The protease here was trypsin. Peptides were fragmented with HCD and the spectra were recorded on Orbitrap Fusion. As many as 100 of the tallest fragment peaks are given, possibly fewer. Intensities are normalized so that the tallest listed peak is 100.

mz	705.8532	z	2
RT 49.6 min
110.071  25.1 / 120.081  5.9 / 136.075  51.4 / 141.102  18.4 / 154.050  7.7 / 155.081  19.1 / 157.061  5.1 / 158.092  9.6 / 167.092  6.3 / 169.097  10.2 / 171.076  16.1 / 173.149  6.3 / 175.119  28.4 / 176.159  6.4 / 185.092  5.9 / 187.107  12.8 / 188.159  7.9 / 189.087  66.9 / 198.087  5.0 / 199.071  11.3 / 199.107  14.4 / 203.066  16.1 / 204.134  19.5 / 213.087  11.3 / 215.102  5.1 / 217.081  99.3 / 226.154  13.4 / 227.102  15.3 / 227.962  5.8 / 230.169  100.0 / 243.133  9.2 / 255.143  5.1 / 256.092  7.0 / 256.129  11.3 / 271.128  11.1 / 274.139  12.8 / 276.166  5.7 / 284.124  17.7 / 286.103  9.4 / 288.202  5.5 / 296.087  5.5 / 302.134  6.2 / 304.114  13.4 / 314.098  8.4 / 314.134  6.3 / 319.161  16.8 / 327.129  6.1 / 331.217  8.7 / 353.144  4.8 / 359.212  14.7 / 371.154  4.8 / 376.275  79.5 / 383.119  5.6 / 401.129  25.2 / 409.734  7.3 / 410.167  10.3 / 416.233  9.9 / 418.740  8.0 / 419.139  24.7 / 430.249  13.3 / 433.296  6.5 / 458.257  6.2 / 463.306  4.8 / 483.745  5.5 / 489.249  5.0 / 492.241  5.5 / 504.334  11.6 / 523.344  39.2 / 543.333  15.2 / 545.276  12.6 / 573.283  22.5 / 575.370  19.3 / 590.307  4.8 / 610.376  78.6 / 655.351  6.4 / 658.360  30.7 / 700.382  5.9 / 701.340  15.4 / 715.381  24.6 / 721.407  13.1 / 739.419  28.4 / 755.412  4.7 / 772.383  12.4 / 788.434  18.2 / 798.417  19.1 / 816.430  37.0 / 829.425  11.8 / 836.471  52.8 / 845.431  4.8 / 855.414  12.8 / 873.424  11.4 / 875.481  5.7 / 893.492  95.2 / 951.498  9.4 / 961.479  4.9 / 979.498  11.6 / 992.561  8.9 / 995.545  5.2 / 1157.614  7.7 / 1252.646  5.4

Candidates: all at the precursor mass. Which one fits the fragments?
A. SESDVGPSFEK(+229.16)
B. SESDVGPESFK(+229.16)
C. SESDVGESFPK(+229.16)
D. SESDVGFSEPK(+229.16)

Answer B: SESDVGPESFK(+229.16). The b and y ions that match come to 9 for A, 11 for B, 8 for C and 8 for D.

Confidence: very strong, 99%
Interpreted peaks:
imm. F 120.081
a2 189.087
b2-H2O 199.071
b2 217.081
tag ion 230.169
internal GPE 284.124
b3-H2O 286.103
internal SDV 302.134
b3 304.114
internal PES 314.134
internal GPES 371.154
y1 376.275
b4-H2O 401.129
y5-H2O++ 409.734
y5++ 418.740
b4 419.139
y2 523.344
y3 610.376
y4-H2O 721.407
y4 739.419
y5 836.471
y6-H2O 875.481
y6 893.492
y7 992.561